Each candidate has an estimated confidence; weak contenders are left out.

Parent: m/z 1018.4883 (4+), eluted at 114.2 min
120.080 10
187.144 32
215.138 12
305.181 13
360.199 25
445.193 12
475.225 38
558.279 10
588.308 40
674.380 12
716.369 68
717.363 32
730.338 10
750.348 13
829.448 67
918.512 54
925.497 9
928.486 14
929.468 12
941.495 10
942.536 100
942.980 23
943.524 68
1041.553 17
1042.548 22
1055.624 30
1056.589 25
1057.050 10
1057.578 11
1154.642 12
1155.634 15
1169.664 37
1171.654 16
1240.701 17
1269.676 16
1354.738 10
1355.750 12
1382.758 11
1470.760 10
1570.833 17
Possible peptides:
* EGPEGANLFIYHLPQEFGDQDLLQM[Oxidation]FM[Oxidation]PFGNVVSAK (60%)
* anything else (40%)
Neutral mass: 4069.924 Da
Fragment ions: 120.080 is imm. F; 305.181 is y3; 674.380 is y7; 750.348 is b8-H2O; 918.512 is y9

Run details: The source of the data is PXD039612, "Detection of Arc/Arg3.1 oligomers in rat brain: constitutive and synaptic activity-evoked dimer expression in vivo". The sample originates from Rattus norvegicus. The protein sample was treated with trypsin for digestion. Spectra were recorded on Orbitrap Exploris 480 using HCD fragmentation.